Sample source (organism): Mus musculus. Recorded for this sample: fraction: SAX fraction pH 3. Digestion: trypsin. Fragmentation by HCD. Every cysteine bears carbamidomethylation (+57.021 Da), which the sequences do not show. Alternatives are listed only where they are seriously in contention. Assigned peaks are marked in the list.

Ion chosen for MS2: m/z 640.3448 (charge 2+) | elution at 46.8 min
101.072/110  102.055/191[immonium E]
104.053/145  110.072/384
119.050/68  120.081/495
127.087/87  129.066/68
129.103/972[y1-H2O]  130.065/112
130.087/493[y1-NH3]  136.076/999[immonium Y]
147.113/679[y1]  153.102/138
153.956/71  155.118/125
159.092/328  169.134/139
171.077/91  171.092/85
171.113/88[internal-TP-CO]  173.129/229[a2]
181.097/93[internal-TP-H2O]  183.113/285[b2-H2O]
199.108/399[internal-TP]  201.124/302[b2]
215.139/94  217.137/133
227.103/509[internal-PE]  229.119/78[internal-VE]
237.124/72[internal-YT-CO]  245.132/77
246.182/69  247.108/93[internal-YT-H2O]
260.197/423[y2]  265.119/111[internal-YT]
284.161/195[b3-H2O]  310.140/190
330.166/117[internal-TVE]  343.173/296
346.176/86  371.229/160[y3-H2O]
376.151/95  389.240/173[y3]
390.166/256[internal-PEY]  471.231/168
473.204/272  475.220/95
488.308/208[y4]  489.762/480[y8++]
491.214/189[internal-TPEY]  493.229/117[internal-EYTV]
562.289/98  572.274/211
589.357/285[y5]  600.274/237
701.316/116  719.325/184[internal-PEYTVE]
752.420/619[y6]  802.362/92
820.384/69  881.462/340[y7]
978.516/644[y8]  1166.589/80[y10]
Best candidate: LSTPEYTVELK (very high, 99%)
Modified residues: none; Chemical formula: C58H94N12O20; Calculated mass: 1278.6707 Da; Error: +3.4 ppm; Bond coverage: 10 of 10; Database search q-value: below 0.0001; Protein match: Rho GTPase-activating protein 27 (Arhgap27, A2AB59); Position in protein: 533-543; Organism: Mus musculus; Measured neutral mass: 1278.675 Da